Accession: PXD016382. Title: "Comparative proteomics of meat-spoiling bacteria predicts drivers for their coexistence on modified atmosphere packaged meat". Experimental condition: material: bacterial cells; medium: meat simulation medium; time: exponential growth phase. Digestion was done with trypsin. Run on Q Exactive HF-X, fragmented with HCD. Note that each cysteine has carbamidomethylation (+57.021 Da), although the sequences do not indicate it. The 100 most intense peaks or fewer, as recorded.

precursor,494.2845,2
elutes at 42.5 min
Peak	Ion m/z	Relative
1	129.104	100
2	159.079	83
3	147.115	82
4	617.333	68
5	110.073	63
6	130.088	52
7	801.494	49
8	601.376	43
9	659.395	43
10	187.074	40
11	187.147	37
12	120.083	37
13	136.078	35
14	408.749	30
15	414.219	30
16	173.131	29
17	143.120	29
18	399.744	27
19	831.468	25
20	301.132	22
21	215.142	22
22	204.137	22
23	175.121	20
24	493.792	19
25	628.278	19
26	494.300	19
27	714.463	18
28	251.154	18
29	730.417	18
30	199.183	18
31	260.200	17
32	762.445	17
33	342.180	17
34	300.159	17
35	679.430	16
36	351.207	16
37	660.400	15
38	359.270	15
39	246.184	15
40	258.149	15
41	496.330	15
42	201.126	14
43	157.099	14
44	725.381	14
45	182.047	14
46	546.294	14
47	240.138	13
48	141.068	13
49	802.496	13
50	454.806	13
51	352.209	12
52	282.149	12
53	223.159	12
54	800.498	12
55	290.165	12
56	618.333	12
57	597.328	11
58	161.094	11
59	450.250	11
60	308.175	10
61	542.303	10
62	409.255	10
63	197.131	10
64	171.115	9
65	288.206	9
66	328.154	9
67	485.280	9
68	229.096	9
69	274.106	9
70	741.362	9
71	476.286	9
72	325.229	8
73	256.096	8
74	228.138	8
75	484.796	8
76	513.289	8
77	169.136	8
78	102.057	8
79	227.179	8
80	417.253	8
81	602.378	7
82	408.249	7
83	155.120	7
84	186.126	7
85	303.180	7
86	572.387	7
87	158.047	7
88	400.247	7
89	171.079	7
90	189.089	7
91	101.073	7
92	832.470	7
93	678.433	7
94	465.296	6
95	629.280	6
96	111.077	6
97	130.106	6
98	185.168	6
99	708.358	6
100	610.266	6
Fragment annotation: 129.104 = y1-H2O | 130.088 = y1-NH3 | 130.106 = y1-H2O iso1 | 147.115 = y1 | 159.079 = a2 | 187.074 = b2 | 256.096 = b3-H2O | 260.200 = y2 | 274.106 = b3 | 342.180 = internal-INN | 485.280 = p-H2O++ | 601.376 = y5 | 602.378 = y5 iso1 | 714.463 = y6 | 801.494 = y7 | 802.496 = y7 iso1
Best hit: DASINNIIK [confident, 98%]
Molecular formula: C42H74N12O15 | Monoisotopic mass: 986.5397 Da | Error: +15.0 ppm | Explained intensity: 30% | Bonds covered: 5 of 8 | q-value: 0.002 | Precursor neutral mass: 986.554 Da | Residues whose order the peaks leave open: D1-A2, N5-I7